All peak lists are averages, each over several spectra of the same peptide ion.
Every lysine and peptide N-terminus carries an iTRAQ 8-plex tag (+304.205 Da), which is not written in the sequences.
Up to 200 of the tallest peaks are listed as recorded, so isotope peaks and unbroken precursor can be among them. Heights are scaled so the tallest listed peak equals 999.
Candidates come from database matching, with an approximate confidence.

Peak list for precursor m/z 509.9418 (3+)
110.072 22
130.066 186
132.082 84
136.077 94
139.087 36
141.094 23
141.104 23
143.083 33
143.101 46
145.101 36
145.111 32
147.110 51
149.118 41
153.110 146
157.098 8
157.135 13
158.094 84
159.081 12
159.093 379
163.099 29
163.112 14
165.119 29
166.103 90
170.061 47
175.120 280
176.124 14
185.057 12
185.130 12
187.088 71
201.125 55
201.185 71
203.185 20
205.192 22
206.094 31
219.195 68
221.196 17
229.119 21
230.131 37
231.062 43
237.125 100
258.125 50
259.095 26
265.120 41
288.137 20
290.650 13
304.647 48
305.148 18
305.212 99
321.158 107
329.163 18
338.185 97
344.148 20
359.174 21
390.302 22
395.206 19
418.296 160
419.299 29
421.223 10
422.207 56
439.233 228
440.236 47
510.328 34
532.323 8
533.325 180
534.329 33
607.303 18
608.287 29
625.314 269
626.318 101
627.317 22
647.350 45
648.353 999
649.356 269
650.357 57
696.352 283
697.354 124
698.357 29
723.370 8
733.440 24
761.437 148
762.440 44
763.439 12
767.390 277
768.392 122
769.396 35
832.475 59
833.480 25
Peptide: LDDIAAWTYR, 0.99
PTMs: only the fixed ones
Formula: C63[13C]7H106N17[15N]O20
Theoretical neutral mass: 1526.8036 Da
Annotation: 136.08 imm. Y, 143.08 internal-AA, 157.14 internal-IA-CO, 158.09 y1-NH3, 159.09 imm. W, 175.12 y1, 176.12 y1 isotope, 185.13 internal-IA, 201.13 internal-DI-CO, 229.12 internal-DI, 230.13 internal-AW-CO, 231.06 internal-DD, 237.13 internal-TY-CO, 258.13 internal-AW, 265.12 internal-TY, 288.14 internal-WT, 304.65 y4-NH3 2+, 305.15 y4-NH3 2+ isotope, 305.21 intact tag, 321.16 y2-NH3, 329.16 internal-AAW, 338.19 y2, 344.15 internal-DDI, 359.17 internal-AWT, 390.30 a1, 418.30 b1, 419.30 b1 isotope, 421.22 y3-H2O, 422.21 y3-NH3, 439.23 y3, 440.24 y3 isotope, 533.33 b2, 534.33 b2 isotope, 607.30 y4-H2O, 608.29 y4-NH3, 625.31 y4, 626.32 y4 isotope, 627.32 y4 2nd isotope, 648.35 b3, 649.36 b3 isotope, 650.36 b3 2nd isotope, 696.35 y5, 697.35 y5 isotope, 698.36 y5 2nd isotope, 733.44 a4, 761.44 b4, 762.44 b4 isotope, 763.44 b4 2nd isotope, 767.39 y6, 768.39 y6 isotope, 769.40 y6 2nd isotope, 832.48 b5, 833.48 b5 isotope

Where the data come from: The sample was sourced from Escherichia coli. Fragment ions were generated by HCD.